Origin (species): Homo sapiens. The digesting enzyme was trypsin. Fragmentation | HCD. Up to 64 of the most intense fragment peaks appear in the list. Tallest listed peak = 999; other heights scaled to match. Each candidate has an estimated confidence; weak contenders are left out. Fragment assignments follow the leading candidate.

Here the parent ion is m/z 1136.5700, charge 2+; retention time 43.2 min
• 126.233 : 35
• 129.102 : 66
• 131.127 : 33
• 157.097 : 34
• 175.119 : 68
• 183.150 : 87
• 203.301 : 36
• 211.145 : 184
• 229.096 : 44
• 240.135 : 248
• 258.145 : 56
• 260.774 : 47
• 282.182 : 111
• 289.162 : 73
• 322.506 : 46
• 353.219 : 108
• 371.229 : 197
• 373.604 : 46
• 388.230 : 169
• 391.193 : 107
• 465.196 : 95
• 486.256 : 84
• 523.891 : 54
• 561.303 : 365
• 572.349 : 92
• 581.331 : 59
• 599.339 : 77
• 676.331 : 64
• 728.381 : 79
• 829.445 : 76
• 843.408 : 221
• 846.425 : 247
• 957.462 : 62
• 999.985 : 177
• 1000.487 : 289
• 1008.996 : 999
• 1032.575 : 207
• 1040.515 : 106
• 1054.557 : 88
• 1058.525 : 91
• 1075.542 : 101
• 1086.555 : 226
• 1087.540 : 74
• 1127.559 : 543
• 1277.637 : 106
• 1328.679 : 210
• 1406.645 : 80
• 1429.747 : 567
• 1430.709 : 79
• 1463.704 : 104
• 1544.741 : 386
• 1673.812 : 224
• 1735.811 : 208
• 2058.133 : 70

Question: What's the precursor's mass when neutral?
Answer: It comes to 2271.125 Da, via (m/z − 1.00728) × 2.

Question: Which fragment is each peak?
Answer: 175.12: y1, 289.16: y2, 388.23: y3, 572.35: y5, 829.45: y7, 1086.56: y9, 1328.68: y11, 1544.74: y13, 258.15: b2, 371.23: b3, 486.26: b4, 599.34: b5, 728.38: b6, 843.41: b7, 240.14: b2-H2O, 353.22: b3-H2O, 581.33: b5-H2O, 1040.52: b9-NH3, 1127.56: precursor-H2O^2+

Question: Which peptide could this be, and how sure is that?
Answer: EKIDLEN[Deamidated]TLEQEQEALVNR
Probability correct: 0.99
Lower-ranked matches: -

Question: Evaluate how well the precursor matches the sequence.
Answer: With a calculated m/z of 1136.5688, the error comes to +1.1 ppm.

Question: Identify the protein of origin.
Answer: Coiled-coil domain-containing protein 6 (CCDC6, Q16204), residues 198 to 216.